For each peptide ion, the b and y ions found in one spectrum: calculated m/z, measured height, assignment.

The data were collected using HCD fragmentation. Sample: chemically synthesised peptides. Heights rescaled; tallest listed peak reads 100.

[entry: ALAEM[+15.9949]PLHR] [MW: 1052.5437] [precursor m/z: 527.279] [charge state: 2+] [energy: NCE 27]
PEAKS
(522.315,100) = y4
(435.219,93) = y7^2
(869.430,88) = y7
(185.128,56) = b2
(798.393,39) = y6
(669.350,37) = y5
(491.761,33) = y8^2
(256.166,21) = b3
(175.119,18) = y1
(312.178,15) = y2
(399.700,14) = y6^2
(385.208,14) = b4
(335.179,12) = y5^2
(532.244,10) = b5
(879.439,5) = b8
(425.262,3) = y3
(742.380,2) = b7
(982.514,1) = y8
(629.296,1) = b6
(261.661,1) = y4^2

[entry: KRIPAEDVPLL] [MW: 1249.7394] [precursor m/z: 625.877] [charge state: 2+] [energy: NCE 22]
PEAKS
(342.239,100) = y3
(909.515,82) = b8
(560.330,78) = b10^2
(503.788,30) = b9^2
(810.447,15) = b7
(455.261,13) = b8^2
(441.307,11) = y4
(398.287,4) = b3
(695.420,3) = b6
(245.186,3) = y2
(853.467,2) = y8
(405.727,2) = b7^2
(1119.652,2) = b10
(132.102,1) = y1
(566.377,1) = b5
(285.203,1) = b2
(966.551,1) = y9
(1122.652,1) = y10
(556.334,1) = y5

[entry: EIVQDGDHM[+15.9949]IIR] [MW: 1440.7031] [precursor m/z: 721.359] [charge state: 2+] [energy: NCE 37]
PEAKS
(243.134,100) = b2
(175.119,46) = y1
(685.381,32) = y5
(972.457,29) = y8
(1100.515,21) = y9
(857.430,20) = y7
(401.287,19) = y3
(288.203,17) = y2
(600.296,10) = y10^2
(548.323,7) = y4
(429.219,7) = y7^2
(1199.584,7) = y10
(486.732,7) = y8^2
(342.202,6) = b3
(894.395,4) = b8
(800.408,4) = y6

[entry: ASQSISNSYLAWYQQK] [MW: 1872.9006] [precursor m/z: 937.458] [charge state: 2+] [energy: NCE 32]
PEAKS
(566.293,100) = y4
(1387.664,86) = y11
(752.373,77) = y5
(823.410,48) = y6
(936.494,48) = y7
(1099.557,33) = y8
(403.230,31) = y3
(374.167,29) = b4
(1300.632,27) = y10
(1186.589,18) = y9
(275.171,16) = y2
(147.113,16) = y1
(1587.780,11) = y13
(287.135,9) = b3
(159.076,7) = b2

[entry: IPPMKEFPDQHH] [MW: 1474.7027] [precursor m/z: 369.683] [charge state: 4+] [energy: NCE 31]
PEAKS
(156.077,100) = y1
(633.274,36) = y5
(633.290,36) = y10^2
(317.141,22) = y5^2
(536.221,13) = y4
(422.529,9) = y10^3
(293.136,9) = y2
(780.342,6) = y6
(421.194,6) = y3
(211.144,5) = b2
(519.244,5) = y8^2
(454.880,4) = y11^3
(584.764,4) = y9^2
(1037.480,3) = y8
(390.675,2) = y6^2
(211.101,1) = y3^2
(147.071,1) = y2^2
(1168.520,1) = y9

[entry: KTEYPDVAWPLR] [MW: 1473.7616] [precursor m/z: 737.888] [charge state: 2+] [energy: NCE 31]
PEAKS
(953.520,100) = y8
(741.441,26) = y6
(1346.674,24) = y11
(1116.584,24) = y9
(1245.626,23) = y10
(385.256,13) = y3
(522.256,10) = b4
(642.372,10) = y5
(230.150,7) = b2
(571.335,7) = y4
(856.468,7) = y7
(175.119,7) = y1
(359.193,6) = b3
(477.264,4) = y8^2
(734.336,4) = b6
(1090.520,2) = b9
(558.795,2) = y9^2
(904.441,2) = b8
(833.404,1) = b7
(1300.657,1) = b11
(619.309,1) = b5

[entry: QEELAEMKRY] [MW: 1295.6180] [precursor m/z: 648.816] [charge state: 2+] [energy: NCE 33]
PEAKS
(797.397,100) = y6
(1039.524,56) = y8
(726.360,54) = y5
(597.318,40) = y4
(910.482,39) = y7
(558.279,23) = b9^2
(182.081,18) = y1
(258.108,17) = b2
(520.266,14) = y8^2
(466.277,12) = y3
(387.151,12) = b3
(338.182,10) = y2
(1168.567,9) = y9
(399.202,8) = y6^2
(584.787,7) = y9^2

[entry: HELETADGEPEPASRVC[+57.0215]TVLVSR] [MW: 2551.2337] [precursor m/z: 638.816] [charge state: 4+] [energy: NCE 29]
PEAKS
(672.874,100) = y12^2
(785.922,87) = y14^2
(524.284,27) = y14^3
(982.411,24) = b9
(853.369,14) = b8
(448.919,13) = y12^3
(796.347,11) = b7
(681.320,9) = b6
(737.396,8) = y13^2
(610.283,7) = b5
(509.235,6) = b4
(267.109,4) = b2
(624.348,3) = y11^2
(878.954,2) = y16^2
(380.193,2) = b3
(474.303,2) = y4
(588.830,2) = y10^2
(175.119,2) = y1
(398.677,2) = b7^2
(936.468,1) = y17^2
(361.219,1) = y3
(850.443,1) = y15^2
(427.188,1) = b8^2
(834.450,1) = y7
(764.371,1) = b21^3